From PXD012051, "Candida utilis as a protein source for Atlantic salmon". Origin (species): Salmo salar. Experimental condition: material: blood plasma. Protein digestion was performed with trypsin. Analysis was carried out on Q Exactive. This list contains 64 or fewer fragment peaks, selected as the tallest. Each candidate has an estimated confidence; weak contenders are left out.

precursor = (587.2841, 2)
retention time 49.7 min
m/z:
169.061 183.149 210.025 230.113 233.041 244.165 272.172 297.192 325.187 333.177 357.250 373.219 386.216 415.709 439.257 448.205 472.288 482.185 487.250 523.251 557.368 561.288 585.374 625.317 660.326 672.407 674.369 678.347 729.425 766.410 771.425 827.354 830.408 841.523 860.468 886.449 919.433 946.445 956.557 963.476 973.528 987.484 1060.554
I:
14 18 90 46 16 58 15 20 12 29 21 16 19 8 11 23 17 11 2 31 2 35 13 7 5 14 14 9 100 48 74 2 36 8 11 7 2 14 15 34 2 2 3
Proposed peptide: EGTDPLLDGEK 99%
Backbone bonds with an ion: 6 of 10
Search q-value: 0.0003
From protein: Complement C3 isoform X1 (LOC106564830, A0A1S3L7F1)
Location: 1559-1569
Species: Salmo salar
Order not fixed by the main ion series: E1-T3, G9-K11
Peak assignments:
ion	m/z
b2-H2O	169.061
y3	333.177
y7++	386.216
DPLL internal	439.257
y4	448.205
b5-H2O	482.185
y5	561.288
PLLDGE internal	625.317
y6	674.369
y7	771.425
y8	886.449